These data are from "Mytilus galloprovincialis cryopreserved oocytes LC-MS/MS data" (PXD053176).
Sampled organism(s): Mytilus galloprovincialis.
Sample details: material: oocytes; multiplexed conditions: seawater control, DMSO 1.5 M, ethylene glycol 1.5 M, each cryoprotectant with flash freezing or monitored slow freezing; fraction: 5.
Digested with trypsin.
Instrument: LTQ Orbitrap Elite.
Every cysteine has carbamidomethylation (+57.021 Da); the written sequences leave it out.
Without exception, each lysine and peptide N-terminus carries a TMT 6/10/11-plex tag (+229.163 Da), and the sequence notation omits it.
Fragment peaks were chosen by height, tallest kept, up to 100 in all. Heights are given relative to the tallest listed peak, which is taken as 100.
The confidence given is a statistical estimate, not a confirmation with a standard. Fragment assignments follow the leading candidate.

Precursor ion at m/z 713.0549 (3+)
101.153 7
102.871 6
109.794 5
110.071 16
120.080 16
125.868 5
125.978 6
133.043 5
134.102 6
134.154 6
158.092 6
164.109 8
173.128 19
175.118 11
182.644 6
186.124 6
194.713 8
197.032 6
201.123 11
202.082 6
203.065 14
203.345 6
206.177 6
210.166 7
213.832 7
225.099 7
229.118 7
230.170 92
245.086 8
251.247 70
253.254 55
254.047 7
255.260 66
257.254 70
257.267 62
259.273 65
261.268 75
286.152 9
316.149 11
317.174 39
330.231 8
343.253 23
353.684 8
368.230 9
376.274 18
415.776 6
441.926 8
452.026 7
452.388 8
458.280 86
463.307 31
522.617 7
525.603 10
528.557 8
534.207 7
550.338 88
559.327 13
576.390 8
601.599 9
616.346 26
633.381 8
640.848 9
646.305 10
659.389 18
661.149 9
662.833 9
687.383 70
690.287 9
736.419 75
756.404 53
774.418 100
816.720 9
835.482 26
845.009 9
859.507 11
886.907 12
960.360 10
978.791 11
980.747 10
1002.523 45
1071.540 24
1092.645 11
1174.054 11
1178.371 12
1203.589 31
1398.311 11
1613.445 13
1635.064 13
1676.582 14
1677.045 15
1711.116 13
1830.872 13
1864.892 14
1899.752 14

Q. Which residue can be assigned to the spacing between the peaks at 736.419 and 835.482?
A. Here the gap is 99.063, a match for valine (V) with its residue mass of 99.068.

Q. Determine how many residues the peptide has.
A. Length: 16 residues.

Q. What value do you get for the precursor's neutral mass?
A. By the relation M = (m/z − 1.00728) × 3, M is 2136.143 Da.

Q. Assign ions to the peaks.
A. 230.17 (intact tag), 316.15 (internal SID), 343.25 (b1+), 376.27 (y1+), 458.28 (b2+), 463.31 (y2+), 550.34 (y3+), 559.33 (b3+), 616.35 (b4+), 659.39 (a5+), 687.38 (b5+), 736.42 (y4+), 756.40 (b6-H2O+), 774.42 (b6+), 835.48 (y5+), 1002.52 (b8+), 1071.54 (b9-H2O+), 1203.59 (b10+)

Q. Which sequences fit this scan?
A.
1. LN[+0.9840]TGASIDSNVVWSSK - 99%

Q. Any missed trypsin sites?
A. None.

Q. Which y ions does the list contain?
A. y1, y2, y3, y4 and y5.

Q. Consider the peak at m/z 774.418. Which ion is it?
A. The peak at m/z 774.418 is b6+: the first 6 residues (LNTGAS), charge 1+.